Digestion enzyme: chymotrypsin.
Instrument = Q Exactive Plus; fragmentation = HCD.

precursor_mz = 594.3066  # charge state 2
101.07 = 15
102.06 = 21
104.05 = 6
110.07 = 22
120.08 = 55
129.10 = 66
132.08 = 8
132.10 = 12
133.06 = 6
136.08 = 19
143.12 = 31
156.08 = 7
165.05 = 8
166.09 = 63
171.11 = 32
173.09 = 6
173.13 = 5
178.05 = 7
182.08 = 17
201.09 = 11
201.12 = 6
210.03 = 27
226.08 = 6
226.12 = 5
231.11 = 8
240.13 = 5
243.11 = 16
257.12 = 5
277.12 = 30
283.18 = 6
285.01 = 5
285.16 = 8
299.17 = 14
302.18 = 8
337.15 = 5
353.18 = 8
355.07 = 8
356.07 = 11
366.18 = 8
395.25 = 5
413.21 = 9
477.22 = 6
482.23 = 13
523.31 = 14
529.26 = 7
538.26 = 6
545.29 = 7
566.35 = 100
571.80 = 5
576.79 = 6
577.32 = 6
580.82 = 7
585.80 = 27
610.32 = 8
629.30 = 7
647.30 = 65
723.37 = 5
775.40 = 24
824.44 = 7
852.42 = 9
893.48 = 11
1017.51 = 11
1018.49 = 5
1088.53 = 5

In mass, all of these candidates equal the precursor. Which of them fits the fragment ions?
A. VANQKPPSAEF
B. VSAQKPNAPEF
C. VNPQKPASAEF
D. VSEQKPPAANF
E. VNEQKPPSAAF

VANQKPPSAEF (A).

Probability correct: 99%
Fragment assignments: 166.09 is y1, 647.30 is y6, 775.40 is y7, 1017.51 is y9, 1088.53 is y10, 171.11 is b2, 285.16 is b3, 413.21 is b4, 893.48 is b9, 277.12 is y2-H2O, 143.12 is a2, 353.18 is int PPSA, 482.23 is int PPSAE, 101.07 is Q immonium, 102.06 is E immonium, 120.08 is F immonium